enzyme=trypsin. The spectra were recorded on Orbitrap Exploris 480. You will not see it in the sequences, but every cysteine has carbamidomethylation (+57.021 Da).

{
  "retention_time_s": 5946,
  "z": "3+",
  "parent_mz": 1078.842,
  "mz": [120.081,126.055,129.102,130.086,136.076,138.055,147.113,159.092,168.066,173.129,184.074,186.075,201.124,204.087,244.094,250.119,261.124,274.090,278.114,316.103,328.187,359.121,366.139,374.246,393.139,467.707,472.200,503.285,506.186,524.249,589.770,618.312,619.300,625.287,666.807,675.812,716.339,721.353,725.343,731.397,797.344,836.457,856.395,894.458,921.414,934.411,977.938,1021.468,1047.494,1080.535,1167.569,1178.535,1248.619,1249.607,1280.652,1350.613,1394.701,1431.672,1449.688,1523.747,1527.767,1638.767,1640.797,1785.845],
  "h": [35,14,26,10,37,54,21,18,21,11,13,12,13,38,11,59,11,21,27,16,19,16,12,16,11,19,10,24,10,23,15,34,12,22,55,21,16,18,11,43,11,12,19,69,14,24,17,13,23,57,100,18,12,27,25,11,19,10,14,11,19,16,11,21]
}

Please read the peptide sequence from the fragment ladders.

The neutral mass is 3233.504 Da for the 3+ precursor at m/z 1078.842.

Series: y; read from: C-terminus; start: water plus a proton (19.018):
y1 147.113: +128.095 = K
y3 374.246: +227.133 = a gap that fits A + R, or L/I + N, or Q + V (order open)
y4 503.285: +129.039 = E
y5 618.312: +115.027 = D
y6 731.397: +113.085 = L/I
y7 894.458: +163.061 = Y
y8 1080.535: +186.077 = W
y9 1167.569: +87.034 = S
y10 1280.652: +113.083 = L/I
y11 1394.701: +114.049 = N
y12 1523.747: +129.046 = E
y13 1638.767: +115.020 = D
y14 1785.845: +147.078 = F
From the last y ion to the whole peptide (MH+): 1448.67 = an unread stretch

b ladder, starting at 1.007 for a proton, read from the N-terminus:
b2 278.114: +277.107 = a gap that fits N + Y (order open)
b3 393.139: +115.025 = D
b? 797.344: +404.205 = an unread stretch
b? 934.411: +137.067 = H
b? 1047.494: +113.083 = L/I
b? 1178.535: +131.041 = M
b? 1350.613: +172.078 = a gap that fits A + T (order open)
b? 1449.688: +99.075 = V

Reading, N- to C-terminus: (277.107 Da)D(404.205 Da)HLM(172.078 Da)VFDENLSWYLDE(227.133 Da)K (unresolved stretches are given as masses). L stands for leucine or isoleucine, which have the same mass.

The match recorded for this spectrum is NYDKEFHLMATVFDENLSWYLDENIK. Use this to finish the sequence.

- NY: calculated 277.106, observed 277.107
- KEF: calculated 404.206, observed 404.205
- AT: calculated 172.085, observed 172.078
- NI: calculated 227.127, observed 227.133
Peptide mass: 3233.502 Da (calculated).

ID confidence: 99%
Annotated peaks: y9 = 1167.569 | y7 = 894.458 | a2 = 250.119 | y8 = 1080.535 | b11-H2O^2 = 666.807 | y6 = 731.397 | immonium Y = 136.076 | immonium F = 120.081 | y5 = 618.312 | b2 = 278.114 | y1-H2O = 129.102 | y10 = 1280.652 | y4 = 503.285 | b7 = 934.411 | b8 = 1047.494 | b8^2 = 524.249 | b10^2 = 625.287 | y1 = 147.113 | y14 = 1785.845 | b11^2 = 675.812 | b7^2 = 467.707 | y11 = 1394.701 | b14^2 = 856.395 | b9 = 1178.535 | immonium W = 159.092 | b16^2 = 977.938 | y13 = 1638.767 | b12-H2O^2 = 716.339 | y3 = 374.246 | internal DEN = 359.121 | b9^2 = 589.770 | b12 = 1449.688 | internal TV = 201.124 | b4^2 = 261.124 | b11 = 1350.613 | internal EN = 244.094 | b3 = 393.139 | b6 = 797.344 | b12^2 = 725.343 | y12 = 1523.747 | internal TV-CO = 173.129 | b12-H2O = 1431.672 | y1-NH3 = 130.086 | internal FDEN = 506.186